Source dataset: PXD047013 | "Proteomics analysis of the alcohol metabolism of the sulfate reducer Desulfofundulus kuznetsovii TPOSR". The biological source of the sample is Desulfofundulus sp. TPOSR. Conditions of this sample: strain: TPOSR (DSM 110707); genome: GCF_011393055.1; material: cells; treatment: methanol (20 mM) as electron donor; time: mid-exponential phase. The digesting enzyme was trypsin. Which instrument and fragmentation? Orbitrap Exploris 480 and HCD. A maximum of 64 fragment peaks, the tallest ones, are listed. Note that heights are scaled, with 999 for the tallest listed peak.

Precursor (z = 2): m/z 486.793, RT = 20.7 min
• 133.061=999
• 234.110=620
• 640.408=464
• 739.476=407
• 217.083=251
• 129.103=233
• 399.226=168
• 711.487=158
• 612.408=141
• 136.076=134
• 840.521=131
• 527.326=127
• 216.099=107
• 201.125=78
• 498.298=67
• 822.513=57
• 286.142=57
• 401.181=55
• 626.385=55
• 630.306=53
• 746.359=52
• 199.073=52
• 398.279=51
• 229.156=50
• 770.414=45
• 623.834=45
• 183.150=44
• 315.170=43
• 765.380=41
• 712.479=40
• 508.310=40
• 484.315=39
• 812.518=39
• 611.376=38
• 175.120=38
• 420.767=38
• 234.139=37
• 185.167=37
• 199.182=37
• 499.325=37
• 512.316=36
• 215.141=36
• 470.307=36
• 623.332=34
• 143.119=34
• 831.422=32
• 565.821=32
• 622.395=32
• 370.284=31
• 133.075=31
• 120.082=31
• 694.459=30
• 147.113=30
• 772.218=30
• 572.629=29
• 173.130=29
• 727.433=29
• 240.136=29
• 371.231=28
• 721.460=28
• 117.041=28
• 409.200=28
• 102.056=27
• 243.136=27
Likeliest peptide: KLGVEIVTN
Confidence: near certain, 99%
Also possible: n/a
Modifications: none
Theoretical neutral mass: 971.5651 Da
Intensity explained: 67%
Backbone bonds with an ion: 5 of 8
Protein match: Glutamate synthase (NADPH/NADH) small chain (SAMN02745219_02206, A0A1M6I5E3)
Precursor neutral mass: 971.571 Da
Peptide ends: one end was not made by the enzyme
Peak annotations: 102.06 is imm(E), 133.06 is y1+, 173.13 is int VT-CO, 201.13 is int VT, 215.14 is int EI-CO, 216.10 is y2-H2O+, 217.08 is y2-NH3+, 234.11 is y2+, 243.14 is int EI, 286.14 is int GVE, 315.17 is y3-H2O+, 370.28 is a4+, 398.28 is b4+, 399.23 is int LGVE, 420.77 is b8++, 499.33 is a5+, 527.33 is b5+, 612.41 is a6+, 622.40 is b6-H2O+, 640.41 is b6+, 721.46 is b7-H2O+, 739.48 is b7+, 822.51 is b8-H2O+, 840.52 is b8+